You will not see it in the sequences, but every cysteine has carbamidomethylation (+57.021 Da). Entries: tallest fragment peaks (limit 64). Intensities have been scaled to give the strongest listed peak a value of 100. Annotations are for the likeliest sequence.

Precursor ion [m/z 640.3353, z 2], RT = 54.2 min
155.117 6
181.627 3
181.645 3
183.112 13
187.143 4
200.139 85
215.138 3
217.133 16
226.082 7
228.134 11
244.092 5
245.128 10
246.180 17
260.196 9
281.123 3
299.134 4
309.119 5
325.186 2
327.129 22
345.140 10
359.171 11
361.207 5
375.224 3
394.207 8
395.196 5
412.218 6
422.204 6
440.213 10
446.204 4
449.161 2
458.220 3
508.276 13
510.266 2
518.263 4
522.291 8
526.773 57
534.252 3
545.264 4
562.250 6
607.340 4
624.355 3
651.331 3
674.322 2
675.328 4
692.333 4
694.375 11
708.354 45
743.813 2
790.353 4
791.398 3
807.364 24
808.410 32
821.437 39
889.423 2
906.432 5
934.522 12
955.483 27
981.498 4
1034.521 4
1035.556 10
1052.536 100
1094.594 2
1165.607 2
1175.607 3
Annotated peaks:
| m/z | ion |
|---|---|
| 200.139 | a2 |
| 217.133 | internal PF-28 |
| 228.134 | b2 |
| 245.128 | internal PF |
| 246.180 | y2 |
| 325.186 | b3 |
| 359.171 | internal PFN |
| 361.207 | y3 |
| 446.204 | internal PFNS |
| 508.276 | y4 |
| 518.263 | y9-17^2 |
| 526.773 | y9^2 |
| 607.340 | y5 |
| 692.333 | internal PFNSVF |
| 694.375 | y6 |
| 791.398 | y7-17 |
| 808.410 | y7 |
| 955.483 | y8 |
| 1034.521 | y9-18 |
| 1052.536 | y9 |
Proposed peptide: NLPFNSVFDVK
How sure: 0.99
PTMs: none
Elemental formula: C60H90N14O17
Precursor mass error: -3.7 ppm
Species: Saccharomyces cerevisiae
Precursor neutral mass: 1278.656 Da

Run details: The sample under study is from Saccharomyces cerevisiae. Digestion was done with trypsin. Instrument: Orbitrap Eclipse; fragmentation: HCD.